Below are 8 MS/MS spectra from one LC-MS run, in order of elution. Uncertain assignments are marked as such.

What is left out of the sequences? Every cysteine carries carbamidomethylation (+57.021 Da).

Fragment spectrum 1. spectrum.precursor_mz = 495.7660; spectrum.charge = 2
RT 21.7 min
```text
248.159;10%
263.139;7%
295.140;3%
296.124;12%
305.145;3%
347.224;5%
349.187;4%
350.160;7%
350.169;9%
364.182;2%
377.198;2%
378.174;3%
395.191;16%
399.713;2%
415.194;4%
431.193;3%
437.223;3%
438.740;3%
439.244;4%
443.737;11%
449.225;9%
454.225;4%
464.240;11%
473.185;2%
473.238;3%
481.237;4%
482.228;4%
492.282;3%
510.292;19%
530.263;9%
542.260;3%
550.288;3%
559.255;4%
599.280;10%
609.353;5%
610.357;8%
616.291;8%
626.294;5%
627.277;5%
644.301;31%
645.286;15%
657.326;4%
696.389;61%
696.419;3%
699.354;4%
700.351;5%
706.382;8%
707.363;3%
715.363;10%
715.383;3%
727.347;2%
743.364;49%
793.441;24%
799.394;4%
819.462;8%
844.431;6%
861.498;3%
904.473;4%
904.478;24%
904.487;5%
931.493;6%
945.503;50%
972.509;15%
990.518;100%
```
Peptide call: NT[Dehydrated]PSVYVTK
Confidence in the match: probable
PTMs: dehydration on T2; Formula: C45H71N11O14; Theoretical neutral mass: 989.5182 Da; Share of listed intensity explained: 51%; Bond coverage: 8 of 8
Assigned peaks:
```text
248.159;10% = y2
263.139;7% = ?
295.140;3% = b3
296.124;12% = ?
305.145;3% = ?
347.224;5% = y3
349.187;4% = ?
350.160;7% = ?
350.169;9% = SVY internal
364.182;2% = YVT internal
377.198;2% = ?
378.174;3% = ?
395.191;16% = ?
399.713;2% = ?
415.194;4% = ?
431.193;3% = ?
437.223;3% = ?
438.740;3% = y8²⁺
439.244;4% = ?
443.737;11% = ?
449.225;9% = ?
454.225;4% = ?
464.240;11% = ?
473.185;2% = ?
473.238;3% = ?
481.237;4% = b5
482.228;4% = ?
492.282;3% = y4-H2O
510.292;19% = y4
530.263;9% = ?
542.260;3% = ?
550.288;3% = ?
559.255;4% = ?
599.280;10% = ?
609.353;5% = y5
610.357;8% = ?
616.291;8% = ?
626.294;5% = b6-H2O
627.277;5% = b6-NH3
644.301;31% = b6
645.286;15% = ?
657.326;4% = ?
696.389;61% = y6
696.419;3% = ?
699.354;4% = ?
700.351;5% = ?
706.382;8% = ?
707.363;3% = ?
715.363;10% = ?
715.383;3% = ?
727.347;2% = ?
743.364;49% = b7
793.441;24% = y7
799.394;4% = ?
819.462;8% = ?
844.431;6% = b8
861.498;3% = ?
904.473;4% = ?
904.478;24% = ?
904.487;5% = ?
931.493;6% = ?
945.503;50% = ?
972.509;15% = ?
990.518;100% = precursor
```

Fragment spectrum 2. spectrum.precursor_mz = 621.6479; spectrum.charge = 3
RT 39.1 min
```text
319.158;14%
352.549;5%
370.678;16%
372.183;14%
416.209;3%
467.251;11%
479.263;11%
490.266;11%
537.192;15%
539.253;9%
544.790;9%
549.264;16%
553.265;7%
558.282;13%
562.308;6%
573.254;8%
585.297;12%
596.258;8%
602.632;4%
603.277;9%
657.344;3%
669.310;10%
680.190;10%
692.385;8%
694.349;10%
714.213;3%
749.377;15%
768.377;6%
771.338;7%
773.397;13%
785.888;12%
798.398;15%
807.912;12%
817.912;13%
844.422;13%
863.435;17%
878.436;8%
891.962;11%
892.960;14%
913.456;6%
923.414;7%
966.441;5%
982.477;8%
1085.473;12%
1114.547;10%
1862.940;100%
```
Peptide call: HLVETNKEYPVSFN[Deamidated]GK
Confidence in the match: likely
Assigned peaks:
```text
319.158;14% = y3
352.549;5% = ?
370.678;16% = ?
372.183;14% = ?
416.209;3% = ?
467.251;11% = b8-H2O²⁺
479.263;11% = b4
490.266;11% = ?
537.192;15% = ?
539.253;9% = ?
544.790;9% = ?
549.264;16% = b9-NH3²⁺
553.265;7% = y5
558.282;13% = ?
562.308;6% = b5-H2O
573.254;8% = ?
585.297;12% = y10²⁺
596.258;8% = ?
602.632;4% = ?
603.277;9% = PVSFN[Deamidated]G internal
657.344;3% = ?
669.310;10% = ?
680.190;10% = ?
692.385;8% = ?
694.349;10% = b6
714.213;3% = ?
749.377;15% = y7
768.377;6% = ?
771.338;7% = ?
773.397;13% = ?
785.888;12% = ?
798.398;15% = y14-NH3²⁺
807.912;12% = ?
817.912;13% = ?
844.422;13% = ?
863.435;17% = y15²⁺
878.436;8% = ?
891.962;11% = ?
892.960;14% = ?
913.456;6% = ?
923.414;7% = ?
966.441;5% = ?
982.477;8% = ?
1085.473;12% = ?
1114.547;10% = b9
1862.940;100% = ?
```

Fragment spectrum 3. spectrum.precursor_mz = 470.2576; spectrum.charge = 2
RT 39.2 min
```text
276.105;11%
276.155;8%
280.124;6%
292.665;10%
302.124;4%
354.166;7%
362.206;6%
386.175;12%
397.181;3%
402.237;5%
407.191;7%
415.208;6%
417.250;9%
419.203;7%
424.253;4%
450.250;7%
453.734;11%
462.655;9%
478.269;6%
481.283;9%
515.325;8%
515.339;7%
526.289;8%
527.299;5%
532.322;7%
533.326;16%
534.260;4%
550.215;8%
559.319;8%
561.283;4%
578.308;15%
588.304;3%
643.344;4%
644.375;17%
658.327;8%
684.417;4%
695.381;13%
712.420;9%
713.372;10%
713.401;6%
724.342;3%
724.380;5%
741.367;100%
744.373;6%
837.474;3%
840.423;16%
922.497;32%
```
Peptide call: VVYQFQR
Confidence in the match: probable
PTMs: none; Formula: C44H66N12O11; Theoretical neutral mass: 938.4974 Da; Share of listed intensity explained: 32%; Bond coverage: 4 of 6; Organism: Flavobacterium johnsoniae
Assigned peaks:
```text
276.105;11% = ?
276.155;8% = ?
280.124;6% = ?
292.665;10% = ?
302.124;4% = ?
354.166;7% = ?
362.206;6% = b3
386.175;12% = ?
397.181;3% = ?
402.237;5% = ?
407.191;7% = ?
415.208;6% = ?
417.250;9% = ?
419.203;7% = ?
424.253;4% = ?
450.250;7% = y3
453.734;11% = ?
462.655;9% = ?
478.269;6% = ?
481.283;9% = ?
515.325;8% = ?
515.339;7% = ?
526.289;8% = ?
527.299;5% = ?
532.322;7% = ?
533.326;16% = ?
534.260;4% = ?
550.215;8% = ?
559.319;8% = ?
561.283;4% = y4-NH3
578.308;15% = y4
588.304;3% = ?
643.344;4% = ?
644.375;17% = ?
658.327;8% = ?
684.417;4% = ?
695.381;13% = ?
712.420;9% = ?
713.372;10% = ?
713.401;6% = ?
724.342;3% = y5-NH3
724.380;5% = ?
741.367;100% = y5
744.373;6% = ?
837.474;3% = ?
840.423;16% = y6
922.497;32% = ?
```

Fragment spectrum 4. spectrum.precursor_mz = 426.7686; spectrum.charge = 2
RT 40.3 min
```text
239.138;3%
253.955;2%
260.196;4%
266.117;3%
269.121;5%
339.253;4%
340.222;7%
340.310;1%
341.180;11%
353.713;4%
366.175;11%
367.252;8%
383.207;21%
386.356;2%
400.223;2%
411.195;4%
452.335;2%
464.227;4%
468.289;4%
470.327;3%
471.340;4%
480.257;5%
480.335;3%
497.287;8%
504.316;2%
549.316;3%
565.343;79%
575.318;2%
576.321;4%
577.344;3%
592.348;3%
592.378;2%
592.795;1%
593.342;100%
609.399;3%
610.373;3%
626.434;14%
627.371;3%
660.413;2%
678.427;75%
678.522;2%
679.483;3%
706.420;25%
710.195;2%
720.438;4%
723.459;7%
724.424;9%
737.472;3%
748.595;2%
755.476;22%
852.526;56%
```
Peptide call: PERPLIK
Confidence in the match: confident
PTMs: none; Formula: C39H69N11O10; Theoretical neutral mass: 851.5229 Da; Share of listed intensity explained: 77%; Bond coverage: 6 of 6; Organism: Flavobacterium johnsoniae
Assigned peaks:
```text
239.138;3% = ?
253.955;2% = ?
260.196;4% = y2
266.117;3% = ?
269.121;5% = ?
339.253;4% = ?
340.222;7% = ?
340.310;1% = ?
341.180;11% = ?
353.713;4% = b6²⁺
366.175;11% = b3-NH3
367.252;8% = ?
383.207;21% = b3
386.356;2% = ?
400.223;2% = ?
411.195;4% = ?
452.335;2% = ?
464.227;4% = ?
468.289;4% = ?
470.327;3% = y4
471.340;4% = ?
480.257;5% = b4
480.335;3% = ?
497.287;8% = ?
504.316;2% = ?
549.316;3% = ?
565.343;79% = a5
575.318;2% = ?
576.321;4% = b5-NH3
577.344;3% = ?
592.348;3% = ?
592.378;2% = ?
592.795;1% = ?
593.342;100% = b5
609.399;3% = y5-NH3
610.373;3% = ?
626.434;14% = y5
627.371;3% = ?
660.413;2% = ?
678.427;75% = a6
678.522;2% = ?
679.483;3% = ?
706.420;25% = b6
710.195;2% = ?
720.438;4% = ?
723.459;7% = ?
724.424;9% = ?
737.472;3% = y6-H2O
748.595;2% = ?
755.476;22% = y6
852.526;56% = precursor
```

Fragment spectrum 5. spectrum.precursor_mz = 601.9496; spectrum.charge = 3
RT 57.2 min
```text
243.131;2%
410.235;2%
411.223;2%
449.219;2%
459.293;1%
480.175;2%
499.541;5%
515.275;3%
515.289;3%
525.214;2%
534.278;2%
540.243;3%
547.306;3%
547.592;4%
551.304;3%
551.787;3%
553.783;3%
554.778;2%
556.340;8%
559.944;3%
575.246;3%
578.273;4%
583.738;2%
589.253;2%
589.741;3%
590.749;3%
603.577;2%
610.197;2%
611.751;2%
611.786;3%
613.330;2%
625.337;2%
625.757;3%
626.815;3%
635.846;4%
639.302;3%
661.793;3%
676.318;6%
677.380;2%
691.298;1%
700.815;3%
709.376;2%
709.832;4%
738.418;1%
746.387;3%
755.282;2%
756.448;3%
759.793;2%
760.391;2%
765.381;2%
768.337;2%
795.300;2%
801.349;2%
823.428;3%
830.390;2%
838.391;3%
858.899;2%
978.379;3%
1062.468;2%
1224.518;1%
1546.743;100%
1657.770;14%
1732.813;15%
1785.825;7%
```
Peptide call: AGEPVEDELAQAPALQK plus a calcium ion in place of two protons (+37.947 Da), site not determined
Confidence in the match: probable
Organism: Flavobacterium johnsoniae
Assigned peaks:
```text
243.131;2% = ?
410.235;2% = ?
411.223;2% = ?
449.219;2% = ?
459.293;1% = y4
480.175;2% = E[Cation:Ca]LAQ internal
499.541;5% = ?
515.275;3% = ?
515.289;3% = ?
525.214;2% = ?
534.278;2% = ?
540.243;3% = ?
547.306;3% = ?
547.592;4% = ?
551.304;3% = ?
551.787;3% = ?
553.783;3% = y10²⁺
554.778;2% = ?
556.340;8% = y5
559.944;3% = ?
575.246;3% = ?
578.273;4% = y16³⁺
583.738;2% = ?
589.253;2% = ?
589.741;3% = ?
590.749;3% = ?
603.577;2% = ?
610.197;2% = ?
611.751;2% = ?
611.786;3% = ?
613.330;2% = ?
625.337;2% = ?
625.757;3% = ?
626.815;3% = ?
635.846;4% = ?
639.302;3% = ?
661.793;3% = ?
676.318;6% = ?
677.380;2% = ?
691.298;1% = ?
700.815;3% = ?
709.376;2% = ?
709.832;4% = ?
738.418;1% = y7-NH3
746.387;3% = ?
755.282;2% = ?
756.448;3% = ?
759.793;2% = ?
760.391;2% = ?
765.381;2% = ?
768.337;2% = ?
795.300;2% = ?
801.349;2% = ?
823.428;3% = ?
830.390;2% = ?
838.391;3% = y15²⁺
858.899;2% = ?
978.379;3% = b9
1062.468;2% = ?
1224.518;1% = ?
1546.743;100% = y14
1657.770;14% = b16
1732.813;15% = y16
1785.825;7% = ?
```

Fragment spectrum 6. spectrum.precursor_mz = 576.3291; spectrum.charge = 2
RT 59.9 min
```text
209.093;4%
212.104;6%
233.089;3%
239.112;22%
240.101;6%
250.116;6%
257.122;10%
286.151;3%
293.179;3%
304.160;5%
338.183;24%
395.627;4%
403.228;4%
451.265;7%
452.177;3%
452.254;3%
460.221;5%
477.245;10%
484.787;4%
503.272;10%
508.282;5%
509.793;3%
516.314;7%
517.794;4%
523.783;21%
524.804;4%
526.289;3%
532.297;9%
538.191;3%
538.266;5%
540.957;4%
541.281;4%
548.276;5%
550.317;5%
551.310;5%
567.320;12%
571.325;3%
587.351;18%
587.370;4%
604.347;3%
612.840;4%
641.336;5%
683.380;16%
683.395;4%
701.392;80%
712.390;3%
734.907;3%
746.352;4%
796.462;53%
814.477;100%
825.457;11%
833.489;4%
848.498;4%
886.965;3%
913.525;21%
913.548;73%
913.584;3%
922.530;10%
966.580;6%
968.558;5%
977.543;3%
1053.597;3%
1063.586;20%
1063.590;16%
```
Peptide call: unassigned

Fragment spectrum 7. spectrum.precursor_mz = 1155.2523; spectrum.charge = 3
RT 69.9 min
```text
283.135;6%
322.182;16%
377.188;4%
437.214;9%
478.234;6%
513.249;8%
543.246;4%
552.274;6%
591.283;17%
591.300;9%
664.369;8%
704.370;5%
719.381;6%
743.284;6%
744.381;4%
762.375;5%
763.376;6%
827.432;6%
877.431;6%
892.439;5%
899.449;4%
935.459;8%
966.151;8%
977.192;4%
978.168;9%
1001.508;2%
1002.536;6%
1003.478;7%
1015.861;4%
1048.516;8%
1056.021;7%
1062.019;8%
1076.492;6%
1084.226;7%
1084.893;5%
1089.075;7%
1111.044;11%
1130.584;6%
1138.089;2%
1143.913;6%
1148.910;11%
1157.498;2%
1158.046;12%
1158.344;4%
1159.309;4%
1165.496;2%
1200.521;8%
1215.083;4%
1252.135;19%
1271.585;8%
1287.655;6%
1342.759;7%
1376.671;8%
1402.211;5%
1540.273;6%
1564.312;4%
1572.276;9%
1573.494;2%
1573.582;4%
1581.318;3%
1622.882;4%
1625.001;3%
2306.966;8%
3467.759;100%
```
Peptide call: TNGIFQTQADIDNYKNAAGVVIQ[Deamidated]PNAKPGDFR
Confidence in the match: possible
Other contenders: TNGIFQTQADIDNYKN[Deamidated]AAGVVIQPNAKPGDFR [unlikely]; TNGIFQTQADIDN[Deamidated]YKNAAGVVIQPNAKPGDFR [unlikely]
Same sequence; the site is what is uncertain.
Organism: Flavobacterium johnsoniae
Assigned peaks for the first candidate:
```text
283.135;6% = ?
322.182;16% = y2
377.188;4% = ?
437.214;9% = y3
478.234;6% = ?
513.249;8% = ?
543.246;4% = ?
552.274;6% = ?
591.283;17% = y5
591.300;9% = ?
664.369;8% = ?
704.370;5% = ?
719.381;6% = y6
743.284;6% = ?
744.381;4% = b7-H2O
762.375;5% = b7
763.376;6% = ?
827.432;6% = ?
877.431;6% = ?
892.439;5% = ?
899.449;4% = ?
935.459;8% = ?
966.151;8% = ?
977.192;4% = ?
978.168;9% = ?
1001.508;2% = y9
1002.536;6% = ?
1003.478;7% = b19-NH3²⁺
1015.861;4% = ?
1048.516;8% = ?
1056.021;7% = ?
1062.019;8% = ?
1076.492;6% = b10
1084.226;7% = ?
1084.893;5% = ?
1089.075;7% = ?
1111.044;11% = b21²⁺
1130.584;6% = ?
1138.089;2% = y21²⁺
1143.913;6% = ?
1148.910;11% = ?
1157.498;2% = ?
1158.046;12% = ?
1158.344;4% = ?
1159.309;4% = ?
1165.496;2% = ?
1200.521;8% = ?
1215.083;4% = ?
1252.135;19% = y23²⁺
1271.585;8% = ?
1287.655;6% = y24²⁺
1342.759;7% = ?
1376.671;8% = ?
1402.211;5% = y26²⁺
1540.273;6% = ?
1564.312;4% = ?
1572.276;9% = ?
1573.494;2% = ?
1573.582;4% = ?
1581.318;3% = ?
1622.882;4% = y16-H2O
1625.001;3% = ?
2306.966;8% = ?
3467.759;100% = ?
```

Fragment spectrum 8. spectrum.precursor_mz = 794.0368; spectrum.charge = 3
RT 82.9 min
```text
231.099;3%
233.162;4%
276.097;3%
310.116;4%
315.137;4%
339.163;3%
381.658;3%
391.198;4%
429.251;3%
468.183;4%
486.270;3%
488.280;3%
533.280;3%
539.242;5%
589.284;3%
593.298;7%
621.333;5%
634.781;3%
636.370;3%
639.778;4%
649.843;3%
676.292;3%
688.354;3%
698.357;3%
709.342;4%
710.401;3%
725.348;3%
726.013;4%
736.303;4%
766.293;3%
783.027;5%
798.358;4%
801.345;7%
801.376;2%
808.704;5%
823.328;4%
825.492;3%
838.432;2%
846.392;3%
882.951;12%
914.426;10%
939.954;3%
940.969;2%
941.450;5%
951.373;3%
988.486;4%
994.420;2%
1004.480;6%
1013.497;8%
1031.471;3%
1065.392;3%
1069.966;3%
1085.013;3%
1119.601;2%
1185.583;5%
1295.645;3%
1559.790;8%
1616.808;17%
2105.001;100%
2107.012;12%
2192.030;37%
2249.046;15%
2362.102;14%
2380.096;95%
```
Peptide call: MGSPEDFGNFITAVIHEGSFD[Dehydrated]K
Confidence in the match: likely
Other contenders: MGSPEDFGNFITAVIHEGS[Dehydrated]FDK [unlikely]; MGSPEDFGNFITAVIHE[Dehydrated]GSFDK [unlikely]
Same sequence; the site is what is uncertain.
Assigned peaks for the first candidate:
```text
231.099;3% = ?
233.162;4% = ?
276.097;3% = b3
310.116;4% = ?
315.137;4% = ?
339.163;3% = ?
381.658;3% = ?
391.198;4% = y3
429.251;3% = ?
468.183;4% = ?
486.270;3% = ?
488.280;3% = ?
533.280;3% = ?
539.242;5% = ?
589.284;3% = ?
593.298;7% = y11²⁺
621.333;5% = ?
634.781;3% = ?
636.370;3% = ?
639.778;4% = ?
649.843;3% = y12²⁺
676.292;3% = ?
688.354;3% = ?
698.357;3% = ?
709.342;4% = ?
710.401;3% = ?
725.348;3% = ?
726.013;4% = ?
736.303;4% = ?
766.293;3% = ?
783.027;5% = ?
798.358;4% = ?
801.345;7% = y7
801.376;2% = ?
808.704;5% = ?
823.328;4% = ?
825.492;3% = ?
838.432;2% = ?
846.392;3% = ?
882.951;12% = ?
914.426;10% = y8
939.954;3% = y17²⁺
940.969;2% = ?
941.450;5% = ?
951.373;3% = ?
988.486;4% = ?
994.420;2% = ?
1004.480;6% = y18²⁺
1013.497;8% = y9
1031.471;3% = ?
1065.392;3% = b10-NH3
1069.966;3% = ?
1085.013;3% = ?
1119.601;2% = ?
1185.583;5% = y11
1295.645;3% = ?
1559.790;8% = y14
1616.808;17% = y15
2105.001;100% = y19
2107.012;12% = ?
2192.030;37% = y20
2249.046;15% = y21
2362.102;14% = ?
2380.096;95% = precursor
```

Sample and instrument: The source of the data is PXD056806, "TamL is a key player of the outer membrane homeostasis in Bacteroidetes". The sample derives from Flavobacterium johnsoniae. Conditions of this sample: medium: CYE medium. The digest was prepared with trypsin. The mass spectrometer used for acquisition was timsTOF Pro.